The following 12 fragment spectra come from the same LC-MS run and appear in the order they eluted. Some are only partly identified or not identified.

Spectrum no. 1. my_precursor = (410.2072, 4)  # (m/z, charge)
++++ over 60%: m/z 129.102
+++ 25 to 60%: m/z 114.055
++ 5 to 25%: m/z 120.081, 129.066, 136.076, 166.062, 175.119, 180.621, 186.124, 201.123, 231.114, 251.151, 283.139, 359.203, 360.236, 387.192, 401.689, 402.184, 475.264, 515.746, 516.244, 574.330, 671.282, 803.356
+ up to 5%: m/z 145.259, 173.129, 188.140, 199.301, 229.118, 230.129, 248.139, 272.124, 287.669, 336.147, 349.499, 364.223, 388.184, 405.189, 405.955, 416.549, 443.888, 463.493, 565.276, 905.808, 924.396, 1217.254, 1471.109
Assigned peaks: none made
Sequence: no confident match

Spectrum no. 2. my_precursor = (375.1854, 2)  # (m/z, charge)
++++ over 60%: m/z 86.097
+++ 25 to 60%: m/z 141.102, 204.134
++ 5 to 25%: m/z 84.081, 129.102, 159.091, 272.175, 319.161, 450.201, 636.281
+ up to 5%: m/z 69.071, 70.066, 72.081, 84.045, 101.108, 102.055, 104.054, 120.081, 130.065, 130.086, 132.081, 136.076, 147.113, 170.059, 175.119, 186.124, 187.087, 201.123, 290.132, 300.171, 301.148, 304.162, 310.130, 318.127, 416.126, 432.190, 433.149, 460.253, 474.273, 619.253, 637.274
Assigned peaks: none made
Sequence: not identified

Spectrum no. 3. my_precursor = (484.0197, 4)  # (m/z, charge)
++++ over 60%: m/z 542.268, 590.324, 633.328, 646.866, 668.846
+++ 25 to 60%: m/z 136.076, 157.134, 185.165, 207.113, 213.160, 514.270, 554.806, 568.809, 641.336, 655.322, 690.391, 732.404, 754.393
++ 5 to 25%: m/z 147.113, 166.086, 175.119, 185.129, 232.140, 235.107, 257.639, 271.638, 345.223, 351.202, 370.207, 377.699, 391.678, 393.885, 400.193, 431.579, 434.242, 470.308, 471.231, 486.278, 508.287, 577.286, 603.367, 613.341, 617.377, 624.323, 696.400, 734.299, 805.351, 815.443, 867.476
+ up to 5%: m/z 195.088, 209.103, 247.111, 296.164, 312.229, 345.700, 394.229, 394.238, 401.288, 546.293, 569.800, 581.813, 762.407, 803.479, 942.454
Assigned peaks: none made
Sequence: none found

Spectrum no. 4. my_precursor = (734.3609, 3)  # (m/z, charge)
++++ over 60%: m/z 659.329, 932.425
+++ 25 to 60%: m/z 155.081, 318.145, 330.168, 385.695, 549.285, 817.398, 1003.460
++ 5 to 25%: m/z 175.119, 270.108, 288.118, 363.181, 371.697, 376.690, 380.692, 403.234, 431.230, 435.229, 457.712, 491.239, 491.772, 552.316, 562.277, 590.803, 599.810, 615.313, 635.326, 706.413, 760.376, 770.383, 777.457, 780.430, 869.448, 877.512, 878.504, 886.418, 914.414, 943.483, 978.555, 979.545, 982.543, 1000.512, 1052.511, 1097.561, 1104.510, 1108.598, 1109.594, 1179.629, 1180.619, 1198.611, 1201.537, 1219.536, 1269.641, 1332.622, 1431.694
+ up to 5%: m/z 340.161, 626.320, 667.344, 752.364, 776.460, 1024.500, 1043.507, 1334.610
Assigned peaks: none made
Sequence: no peptide assigned

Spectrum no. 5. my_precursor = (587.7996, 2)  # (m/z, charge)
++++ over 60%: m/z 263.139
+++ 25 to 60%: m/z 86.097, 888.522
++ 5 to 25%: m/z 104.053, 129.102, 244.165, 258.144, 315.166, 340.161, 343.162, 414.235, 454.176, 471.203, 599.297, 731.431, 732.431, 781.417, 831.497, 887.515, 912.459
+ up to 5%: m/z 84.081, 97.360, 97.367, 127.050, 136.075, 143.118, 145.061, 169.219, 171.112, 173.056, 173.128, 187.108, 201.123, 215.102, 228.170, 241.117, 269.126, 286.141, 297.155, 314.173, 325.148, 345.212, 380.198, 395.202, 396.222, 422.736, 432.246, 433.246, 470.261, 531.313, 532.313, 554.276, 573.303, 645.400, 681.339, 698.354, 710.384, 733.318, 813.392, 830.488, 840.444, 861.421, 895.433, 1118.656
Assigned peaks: none made
Sequence: no confident match

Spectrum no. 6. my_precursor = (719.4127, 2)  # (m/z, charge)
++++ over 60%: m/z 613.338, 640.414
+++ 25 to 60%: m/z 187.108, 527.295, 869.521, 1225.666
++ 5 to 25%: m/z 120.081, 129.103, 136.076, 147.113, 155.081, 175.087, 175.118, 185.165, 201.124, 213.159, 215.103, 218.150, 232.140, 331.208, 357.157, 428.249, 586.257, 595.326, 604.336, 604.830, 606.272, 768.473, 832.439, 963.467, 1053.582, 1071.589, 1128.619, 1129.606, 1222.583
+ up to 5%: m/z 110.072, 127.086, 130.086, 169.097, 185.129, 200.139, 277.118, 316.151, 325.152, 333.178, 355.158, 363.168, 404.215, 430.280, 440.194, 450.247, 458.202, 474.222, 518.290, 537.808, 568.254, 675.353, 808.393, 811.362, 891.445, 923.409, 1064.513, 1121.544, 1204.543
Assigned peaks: none made
Sequence: none found

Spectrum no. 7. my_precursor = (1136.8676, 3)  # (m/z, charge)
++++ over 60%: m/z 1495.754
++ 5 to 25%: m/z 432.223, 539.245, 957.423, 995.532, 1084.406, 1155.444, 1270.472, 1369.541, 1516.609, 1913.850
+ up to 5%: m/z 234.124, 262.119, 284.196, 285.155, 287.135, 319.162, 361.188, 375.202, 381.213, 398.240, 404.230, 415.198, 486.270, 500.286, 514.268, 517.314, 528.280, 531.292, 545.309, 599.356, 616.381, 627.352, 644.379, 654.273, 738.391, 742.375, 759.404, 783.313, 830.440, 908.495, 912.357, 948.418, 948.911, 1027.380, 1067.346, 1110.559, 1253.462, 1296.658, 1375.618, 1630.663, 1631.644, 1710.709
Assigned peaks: none made
Sequence: unidentified

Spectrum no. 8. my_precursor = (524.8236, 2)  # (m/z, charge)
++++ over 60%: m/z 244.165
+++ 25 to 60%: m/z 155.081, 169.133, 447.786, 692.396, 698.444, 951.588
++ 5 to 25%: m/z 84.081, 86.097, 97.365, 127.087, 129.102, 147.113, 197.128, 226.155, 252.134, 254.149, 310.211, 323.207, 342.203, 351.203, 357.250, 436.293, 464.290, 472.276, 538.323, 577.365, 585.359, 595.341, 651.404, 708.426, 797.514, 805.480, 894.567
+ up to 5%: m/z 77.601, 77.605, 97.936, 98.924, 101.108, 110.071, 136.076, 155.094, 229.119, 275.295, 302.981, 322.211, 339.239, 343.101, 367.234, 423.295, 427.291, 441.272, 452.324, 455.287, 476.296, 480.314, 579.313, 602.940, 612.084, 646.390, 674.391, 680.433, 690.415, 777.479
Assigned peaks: none made
Sequence: unassigned

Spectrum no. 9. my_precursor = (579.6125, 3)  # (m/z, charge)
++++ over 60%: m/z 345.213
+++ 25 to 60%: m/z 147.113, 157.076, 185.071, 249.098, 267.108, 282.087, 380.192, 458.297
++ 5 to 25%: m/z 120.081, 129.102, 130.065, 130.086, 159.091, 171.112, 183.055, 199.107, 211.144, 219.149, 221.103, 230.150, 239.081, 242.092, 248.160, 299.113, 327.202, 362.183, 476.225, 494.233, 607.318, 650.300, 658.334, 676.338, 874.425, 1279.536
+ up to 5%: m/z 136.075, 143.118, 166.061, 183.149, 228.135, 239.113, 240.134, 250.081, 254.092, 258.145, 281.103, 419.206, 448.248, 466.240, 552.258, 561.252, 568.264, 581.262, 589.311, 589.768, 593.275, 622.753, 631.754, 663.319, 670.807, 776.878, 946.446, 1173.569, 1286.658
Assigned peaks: none made
Sequence: no peptide assigned

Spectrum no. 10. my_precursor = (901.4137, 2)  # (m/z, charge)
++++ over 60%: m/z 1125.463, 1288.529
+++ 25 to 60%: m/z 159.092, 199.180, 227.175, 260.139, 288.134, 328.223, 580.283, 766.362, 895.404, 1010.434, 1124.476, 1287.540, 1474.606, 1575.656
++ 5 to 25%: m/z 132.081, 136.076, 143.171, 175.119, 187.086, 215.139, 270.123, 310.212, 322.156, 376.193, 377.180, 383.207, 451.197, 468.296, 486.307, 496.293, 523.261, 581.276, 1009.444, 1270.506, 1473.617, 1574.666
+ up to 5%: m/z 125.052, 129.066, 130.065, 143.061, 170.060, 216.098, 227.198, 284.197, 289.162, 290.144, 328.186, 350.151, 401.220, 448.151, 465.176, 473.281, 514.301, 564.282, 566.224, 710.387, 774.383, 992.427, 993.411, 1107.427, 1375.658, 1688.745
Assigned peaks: 175.119 [y1 +R]; 289.162 [y2 +N]; 376.193 [y3 +S]; 523.261 [y4 +F]; 580.283 [y5 +G]; 766.362 [y6 +W]; 895.404 [y7 +E]; 1009.444 [y8 +N]; 1124.476 [y9 +D]; 1287.540 [y10 +Y]; 1473.617 [y11 +W]; 1574.666 [y12 +T]; 227.175 [b2 +IL]; 328.223 [b3 +T]; 514.301 [b4 +W]; 992.427 [y8-NH3]; 1270.506 [y10-NH3]; 310.212 [b3-H2O]; 496.293 [b4-H2O]; 774.383 [b6-H2O]; 199.180 [a2]; 486.307 [a4]; 215.139 [internal LT]; 260.139 [internal TW-CO]; 270.123 [internal TW-H2O]; 288.134 [internal TW]; 322.156 [internal WY-CO]; 350.151 [internal WY]; 383.207 [internal LTW-H2O]; 401.220 [internal LTW]; 451.197 [internal TWY]; 465.176 [internal WYD]; 564.282 [internal LTWY]; 566.224 [internal TWYD]; 136.076 [Y immonium]; 159.092 [W immonium]; 1575.656 [y12 isotope]
Sequence: ILTWYDNEWGFSNR selected as M+1
Match probability: 90%

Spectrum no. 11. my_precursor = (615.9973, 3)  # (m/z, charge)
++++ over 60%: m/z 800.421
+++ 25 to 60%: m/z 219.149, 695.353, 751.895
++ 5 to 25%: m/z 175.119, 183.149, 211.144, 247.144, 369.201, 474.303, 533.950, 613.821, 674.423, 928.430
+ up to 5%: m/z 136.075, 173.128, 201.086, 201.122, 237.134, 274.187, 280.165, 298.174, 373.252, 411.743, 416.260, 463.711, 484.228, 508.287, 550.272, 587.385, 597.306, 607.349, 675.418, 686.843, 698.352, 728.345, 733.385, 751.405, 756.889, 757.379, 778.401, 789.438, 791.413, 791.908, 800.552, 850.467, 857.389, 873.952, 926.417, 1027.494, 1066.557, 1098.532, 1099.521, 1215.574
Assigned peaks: none made
Sequence: none found
Part of the spectrum fits: TGLVHVSGVTDPSLAVAEMLDGHR (4+), giving 175.119 [y1]; 369.201 [y3]; 484.228 [y4]; 508.287 [b5]; 751.405 [b8]; 857.389 [y7]; 928.430 [y8]; 1027.494 [y9]; 1066.557 [b11]; 1098.532 [y10]

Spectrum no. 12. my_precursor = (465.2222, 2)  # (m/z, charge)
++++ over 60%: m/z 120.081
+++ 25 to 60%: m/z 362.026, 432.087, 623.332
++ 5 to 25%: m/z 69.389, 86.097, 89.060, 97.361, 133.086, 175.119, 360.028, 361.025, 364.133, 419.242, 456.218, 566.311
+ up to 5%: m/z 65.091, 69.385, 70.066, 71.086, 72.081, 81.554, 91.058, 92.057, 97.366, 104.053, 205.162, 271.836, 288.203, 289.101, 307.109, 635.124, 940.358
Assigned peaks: none made
Sequence: no reliable match

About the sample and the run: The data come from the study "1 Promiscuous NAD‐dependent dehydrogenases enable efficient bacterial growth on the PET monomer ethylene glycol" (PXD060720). The sample is from Paracoccus denitrificans SD1. Experimental condition: material: cells. The proteins underwent trypsin digestion. How were the spectra acquired? On Orbitrap Exploris 480, using HCD.